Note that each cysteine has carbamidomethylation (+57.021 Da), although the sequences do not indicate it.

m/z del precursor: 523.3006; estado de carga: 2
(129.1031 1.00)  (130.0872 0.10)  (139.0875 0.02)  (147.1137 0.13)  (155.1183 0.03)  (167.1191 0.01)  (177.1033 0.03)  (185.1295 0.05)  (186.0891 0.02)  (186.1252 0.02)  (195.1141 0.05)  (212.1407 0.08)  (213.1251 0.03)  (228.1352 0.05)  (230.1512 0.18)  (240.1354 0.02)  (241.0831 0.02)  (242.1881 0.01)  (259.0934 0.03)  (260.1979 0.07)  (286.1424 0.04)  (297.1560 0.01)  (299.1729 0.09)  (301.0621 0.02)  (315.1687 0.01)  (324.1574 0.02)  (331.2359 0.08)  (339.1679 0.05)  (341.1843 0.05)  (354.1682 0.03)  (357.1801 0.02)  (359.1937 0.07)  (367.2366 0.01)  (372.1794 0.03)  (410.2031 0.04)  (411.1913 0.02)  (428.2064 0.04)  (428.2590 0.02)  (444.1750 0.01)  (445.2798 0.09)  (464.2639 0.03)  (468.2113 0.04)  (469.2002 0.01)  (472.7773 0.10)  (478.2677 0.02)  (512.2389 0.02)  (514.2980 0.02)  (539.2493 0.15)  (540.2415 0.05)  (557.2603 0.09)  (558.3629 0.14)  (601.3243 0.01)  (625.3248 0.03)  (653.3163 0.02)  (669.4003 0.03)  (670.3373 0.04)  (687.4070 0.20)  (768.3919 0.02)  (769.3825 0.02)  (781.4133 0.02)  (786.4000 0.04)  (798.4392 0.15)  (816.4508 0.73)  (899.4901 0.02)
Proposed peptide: TKEELNALK (99%)
PTMs: none | Molecular formula: C45H80N12O16 | Precursor error: +4.9 ppm | Bond coverage: 8 of 8 | Protein: Leucine-rich repeat flightless-interacting protein 1 (LRRFIP1, Q32MZ4) | Residues: 281-289 | Protein's organism: Homo sapiens | Observed mass: 1044.587 Da | Order not shown by the fragments: none
Fragment assignments:
129.1031  y1-H2O
816.4508  y7
687.4070  y6
230.1512  b2
798.4392  y7-H2O
558.3629  y5
147.1137  y1
130.0872  y1-NH3
472.7773  y8²⁺
299.1729  int(LNA)
445.2798  y4
331.2359  y3
212.1407  b2-H2O
359.1937  b3
260.1979  y2
185.1295  int(AL)
341.1843  b3-H2O
228.1352  int(LN)
339.1679  int(ELN-H2O)
786.4000  b7
213.1251  b2-NH3
464.2639  y8-NH3²⁺
354.1682  int(EEL-H2O)
259.0934  int(EE)
669.4003  y6-H2O
372.1794  int(EEL)
768.3919  b7-H2O
769.3825  b7-NH3
899.4901  b8
514.2980  parent-H2O²⁺
186.0891  int(NA)
357.1801  int(ELN)
241.0831  int(EE-H2O)
242.1881  y2-H2O
601.3243  b5

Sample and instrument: Sample species: Homo sapiens. Fragmentation by HCD.